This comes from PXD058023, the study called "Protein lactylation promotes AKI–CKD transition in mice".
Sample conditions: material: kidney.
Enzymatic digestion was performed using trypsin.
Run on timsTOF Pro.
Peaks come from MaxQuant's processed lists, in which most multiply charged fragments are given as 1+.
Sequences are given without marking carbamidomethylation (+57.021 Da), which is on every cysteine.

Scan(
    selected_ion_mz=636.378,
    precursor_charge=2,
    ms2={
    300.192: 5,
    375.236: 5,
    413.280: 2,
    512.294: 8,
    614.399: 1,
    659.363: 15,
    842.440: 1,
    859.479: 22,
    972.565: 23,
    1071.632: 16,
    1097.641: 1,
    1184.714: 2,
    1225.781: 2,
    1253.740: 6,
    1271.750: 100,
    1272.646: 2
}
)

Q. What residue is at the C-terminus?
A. Residue: arginine (R).

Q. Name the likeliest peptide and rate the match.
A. SLVLK[Lactyl]FHTVR, 90%

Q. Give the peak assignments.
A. 300.192 b3 | 375.236 y3 | 413.280 b4 | 512.294 y4 | 659.363 y5 | 859.479 y6 | 972.565 y7 | 1071.632 y8 | 1097.641 b9 | 1184.714 y9 | 1271.750 precursor

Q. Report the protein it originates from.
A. Major urinary protein 11 (Mup11, P04938), residues 70 to 79 (shared; other genes: 10).

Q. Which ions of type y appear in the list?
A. y3, y4, y5, y6, y7, y8 and y9.

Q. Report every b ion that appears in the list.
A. b3, b4 and b9.

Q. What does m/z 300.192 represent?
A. The signal at m/z 300.192 is annotated b3: the first 3 residues (SLV), charge 1+.